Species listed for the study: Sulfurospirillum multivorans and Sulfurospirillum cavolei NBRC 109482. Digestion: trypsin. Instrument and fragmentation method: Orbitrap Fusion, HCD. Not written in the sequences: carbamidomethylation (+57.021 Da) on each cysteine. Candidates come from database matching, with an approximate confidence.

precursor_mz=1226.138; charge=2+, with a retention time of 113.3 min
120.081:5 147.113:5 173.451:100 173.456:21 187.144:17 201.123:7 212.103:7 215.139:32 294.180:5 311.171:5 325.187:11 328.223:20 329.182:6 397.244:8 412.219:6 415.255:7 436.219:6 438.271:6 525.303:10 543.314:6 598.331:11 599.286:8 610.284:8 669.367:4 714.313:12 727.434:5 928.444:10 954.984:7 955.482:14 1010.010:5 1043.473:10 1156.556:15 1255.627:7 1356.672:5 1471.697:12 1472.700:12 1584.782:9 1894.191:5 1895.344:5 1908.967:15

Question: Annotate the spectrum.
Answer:
m/z 120.08: Imm-F
m/z 147.11: y1
m/z 187.14: a2
m/z 201.12: int. LS
m/z 212.10: int. PN
m/z 215.14: b2
m/z 294.18: y2
m/z 311.17: int. LSQ-H2O
m/z 325.19: int. PNL
m/z 328.22: b3
m/z 329.18: int. LSQ
m/z 397.24: b4-H2O
m/z 415.26: b4
m/z 438.27: int. PNLI
m/z 525.30: b5-H2O
m/z 543.31: b5
m/z 599.29: y5
m/z 714.31: y6
m/z 928.44: y8
m/z 954.98: y17++
m/z 955.48: y17++ isotope
m/z 1010.01: y18-H2O++
m/z 1043.47: y9
m/z 1156.56: y10
m/z 1255.63: y11
m/z 1356.67: y12
m/z 1471.70: y13
m/z 1472.70: y13 isotope
m/z 1584.78: y14
m/z 1908.97: y17

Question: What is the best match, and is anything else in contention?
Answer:
#1 TILSQPNLIDTVLDTIDSSMFK (0.99)